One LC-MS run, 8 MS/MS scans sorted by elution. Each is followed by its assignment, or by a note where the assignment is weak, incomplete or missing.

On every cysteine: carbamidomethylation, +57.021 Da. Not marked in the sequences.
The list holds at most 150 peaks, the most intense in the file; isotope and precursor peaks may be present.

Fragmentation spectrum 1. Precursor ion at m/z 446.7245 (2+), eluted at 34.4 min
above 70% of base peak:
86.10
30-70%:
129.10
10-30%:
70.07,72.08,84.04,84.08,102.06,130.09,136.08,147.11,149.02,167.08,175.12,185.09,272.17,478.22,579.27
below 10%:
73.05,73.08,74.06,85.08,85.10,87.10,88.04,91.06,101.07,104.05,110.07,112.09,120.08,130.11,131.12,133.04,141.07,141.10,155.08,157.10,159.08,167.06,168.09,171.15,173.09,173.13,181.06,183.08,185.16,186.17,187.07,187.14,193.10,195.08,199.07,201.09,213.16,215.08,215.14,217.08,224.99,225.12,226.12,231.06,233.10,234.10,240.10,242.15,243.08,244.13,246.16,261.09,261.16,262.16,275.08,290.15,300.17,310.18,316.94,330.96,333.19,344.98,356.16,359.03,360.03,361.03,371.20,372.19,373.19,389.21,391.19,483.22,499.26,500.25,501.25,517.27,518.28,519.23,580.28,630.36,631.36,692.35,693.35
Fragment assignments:
175.12	y1 +R
391.19	y3 +SE
478.22	y4 +S
579.27	y5 +T
692.35	y6 +L
201.09	b2 +EA
183.08	b2-H2O
102.06	a1
173.09	a2
74.06	imm T
84.04	imm E-H2O
86.10	imm L/I
112.09	imm R-NH3
87.10	imm L/I 13C
580.28	y5 13C
693.35	y6 13C
Suggested sequence: EALTSSER
Chance of being right: 70%
Alternative assignments: none close

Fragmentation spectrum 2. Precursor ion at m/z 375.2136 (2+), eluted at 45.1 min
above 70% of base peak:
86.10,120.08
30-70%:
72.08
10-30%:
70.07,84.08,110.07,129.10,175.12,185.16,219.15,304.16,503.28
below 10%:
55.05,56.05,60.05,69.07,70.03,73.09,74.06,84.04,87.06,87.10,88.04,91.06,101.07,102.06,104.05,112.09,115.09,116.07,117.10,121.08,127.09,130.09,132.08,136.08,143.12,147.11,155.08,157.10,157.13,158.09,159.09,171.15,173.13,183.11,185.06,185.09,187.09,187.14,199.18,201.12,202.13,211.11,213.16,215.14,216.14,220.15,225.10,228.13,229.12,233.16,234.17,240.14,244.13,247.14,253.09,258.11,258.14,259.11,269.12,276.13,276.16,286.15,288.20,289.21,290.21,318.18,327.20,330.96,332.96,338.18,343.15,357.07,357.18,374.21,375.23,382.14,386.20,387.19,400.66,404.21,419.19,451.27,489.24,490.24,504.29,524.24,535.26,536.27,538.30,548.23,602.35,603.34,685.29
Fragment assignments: none made
Suggested sequence: unidentified

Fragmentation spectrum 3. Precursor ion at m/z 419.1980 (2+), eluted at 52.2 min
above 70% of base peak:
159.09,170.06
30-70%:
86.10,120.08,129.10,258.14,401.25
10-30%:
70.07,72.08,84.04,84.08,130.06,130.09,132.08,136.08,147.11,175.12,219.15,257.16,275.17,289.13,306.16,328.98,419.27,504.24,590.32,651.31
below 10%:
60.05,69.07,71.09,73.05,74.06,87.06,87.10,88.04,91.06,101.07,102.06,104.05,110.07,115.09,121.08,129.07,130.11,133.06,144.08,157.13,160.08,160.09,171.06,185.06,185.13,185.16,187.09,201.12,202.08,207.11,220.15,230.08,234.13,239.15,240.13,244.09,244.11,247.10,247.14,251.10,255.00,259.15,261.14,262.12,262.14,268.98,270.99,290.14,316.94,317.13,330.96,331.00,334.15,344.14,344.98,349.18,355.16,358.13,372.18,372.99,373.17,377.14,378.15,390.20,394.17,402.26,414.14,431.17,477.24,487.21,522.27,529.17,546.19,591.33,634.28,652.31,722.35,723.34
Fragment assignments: none made
Suggested sequence: no confident match

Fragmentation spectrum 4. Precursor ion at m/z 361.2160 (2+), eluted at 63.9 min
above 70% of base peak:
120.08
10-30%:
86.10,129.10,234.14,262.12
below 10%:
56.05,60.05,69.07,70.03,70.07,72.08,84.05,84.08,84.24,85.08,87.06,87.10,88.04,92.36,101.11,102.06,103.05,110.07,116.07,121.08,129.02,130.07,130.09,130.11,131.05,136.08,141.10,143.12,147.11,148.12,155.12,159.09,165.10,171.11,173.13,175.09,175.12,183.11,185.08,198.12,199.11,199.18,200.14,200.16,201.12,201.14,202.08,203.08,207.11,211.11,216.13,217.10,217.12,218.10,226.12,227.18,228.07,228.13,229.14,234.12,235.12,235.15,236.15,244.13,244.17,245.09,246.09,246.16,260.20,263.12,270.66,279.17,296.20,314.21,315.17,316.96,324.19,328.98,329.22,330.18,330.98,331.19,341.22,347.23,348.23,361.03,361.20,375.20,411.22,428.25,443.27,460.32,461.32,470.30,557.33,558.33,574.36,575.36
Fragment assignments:
147.11	y1 +K
234.14	y2 +S
347.23	y3 +L
460.32	y4 +I
262.12	b3 +GGF
375.20	b4 +I
129.10	y1-H2O
130.09	y1-NH3
216.13	y2-H2O
217.12	y2-NH3
329.22	y3-H2O
324.19	y6-NH3++
87.06	a2
234.12	a3
173.13	internal-LS-CO
183.11	internal-LS-H2O
199.18	internal-IL-CO
201.12	internal-LS
227.18	internal-IL
296.20	internal-ILS-H2O
314.21	internal-ILS
60.05	imm S
84.08	imm K-NH3
86.10	imm L/I
101.11	imm K
120.08	imm F
85.08	imm K-NH3 13C
87.10	imm L/I 13C
121.08	imm F 13C
130.11	y1-H2O 13C
148.12	y1 13C
235.15	y2 13C
236.15	y2 13C2
263.12	b3 13C
348.23	y3 13C
461.32	y4 13C
Suggested sequence: GGFILSK
Chance of being right: 65%
Alternative assignments: none close

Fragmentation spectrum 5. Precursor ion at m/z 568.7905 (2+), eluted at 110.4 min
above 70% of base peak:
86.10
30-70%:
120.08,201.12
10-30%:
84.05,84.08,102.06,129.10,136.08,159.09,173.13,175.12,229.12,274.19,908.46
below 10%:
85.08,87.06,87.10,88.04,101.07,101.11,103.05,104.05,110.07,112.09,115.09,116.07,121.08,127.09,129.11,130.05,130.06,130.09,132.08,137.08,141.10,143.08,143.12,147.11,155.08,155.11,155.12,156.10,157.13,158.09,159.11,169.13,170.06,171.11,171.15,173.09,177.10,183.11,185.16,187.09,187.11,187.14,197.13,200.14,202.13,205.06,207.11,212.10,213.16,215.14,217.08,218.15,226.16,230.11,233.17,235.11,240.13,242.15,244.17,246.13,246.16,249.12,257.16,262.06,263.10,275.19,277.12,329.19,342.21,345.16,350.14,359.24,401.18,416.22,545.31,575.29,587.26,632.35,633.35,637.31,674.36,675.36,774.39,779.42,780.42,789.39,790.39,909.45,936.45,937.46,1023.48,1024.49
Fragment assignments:
175.12	y1 +R
274.19	y2 +V
575.29	y4 +WD
674.36	y5 +V
789.39	y6 +D
936.45	y7 +F
1023.48	y8 +S
201.12	b2 +LS
158.09	y1-NH3
257.16	y2-NH3
183.11	b2-H2O
173.13	a2
207.11	internal-SF-CO
235.11	internal-SF
263.10	internal-FD
350.14	internal-SFD
401.18	internal-DVW
86.10	imm L/I
88.04	imm D
112.09	imm R-NH3
120.08	imm F
129.11	imm R
159.09	imm W
87.10	imm L/I 13C
121.08	imm F 13C
202.13	b2 13C
275.19	y2 13C
675.36	y5 13C
790.39	y6 13C
1024.49	y8 13C
Suggested sequence: LSFDVWDVR
Chance of being right: 95%
Alternative assignments: none close
Theoretical neutral mass: 1135.5662 Da
Bond coverage: 7 of 8
Protein match: Cytochrome b561 and DOMON domain-containing protein (LOC100776506, I1N1W5)
Stretches of unproven order: W6-D7

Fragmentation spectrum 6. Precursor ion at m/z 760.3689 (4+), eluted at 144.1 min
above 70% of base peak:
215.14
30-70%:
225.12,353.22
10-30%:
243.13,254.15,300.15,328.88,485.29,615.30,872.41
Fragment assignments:
485.29	y8++
215.14	b2 +TI
Suggested sequence: TIVEWARYCYSDCHLDVWIDPVLK
Chance of being right: 60%
Alternative assignments: none close

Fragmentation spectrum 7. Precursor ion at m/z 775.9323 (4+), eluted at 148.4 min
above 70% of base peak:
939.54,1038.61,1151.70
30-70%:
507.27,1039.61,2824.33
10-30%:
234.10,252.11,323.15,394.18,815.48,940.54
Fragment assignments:
939.54	y8
1038.61	y9 +V
1151.70	y10 +I
252.11	b3 +GGH
323.15	b4 +A
394.18	b5 +A
507.27	b6 +I
234.10	b3-H2O
940.54	y8 13C
1039.61	y9 13C
Suggested sequence: GGHAAIPQHSIDPILAASNVIVSLQHIVSR
Chance of being right: 60%
Alternative assignments: none close

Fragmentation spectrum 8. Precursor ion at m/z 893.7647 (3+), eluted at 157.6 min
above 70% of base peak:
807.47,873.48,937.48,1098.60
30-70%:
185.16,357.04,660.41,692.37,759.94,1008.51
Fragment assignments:
692.37	y6
937.48	y9 +GST
1008.51	y10 +A
873.48	y9-CH4SO
Suggested sequence: GMVM(+15.99)LINLAFSEGEYAGSTLSM(+15.99)LGR
Chance of being right: 40%
Alternative assignments: GM(+15.99)VMLINLAFSEGEYAGSTLSM(+15.99)LGR (20%)

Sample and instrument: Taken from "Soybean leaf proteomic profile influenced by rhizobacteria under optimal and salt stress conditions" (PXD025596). Sampled organism(s): Glycine max. Soybean seeds were inoculated with the rhizobacteria Rhizobium sp. SL42, Hydrogenophaga sp. SL48, or both, with or without Bradyrhizobium japonicum, and grown under optimal or 150 mM NaCl conditions. Leaf proteomes were compared between inoculated and control plants to study growth promotion and salt stress responses. Sample details: material: leaf; setting: growth chamber, vermiculite; time: 28 days after planting. Proteolysis: trypsin. Spectra were acquired on Q Exactive HF.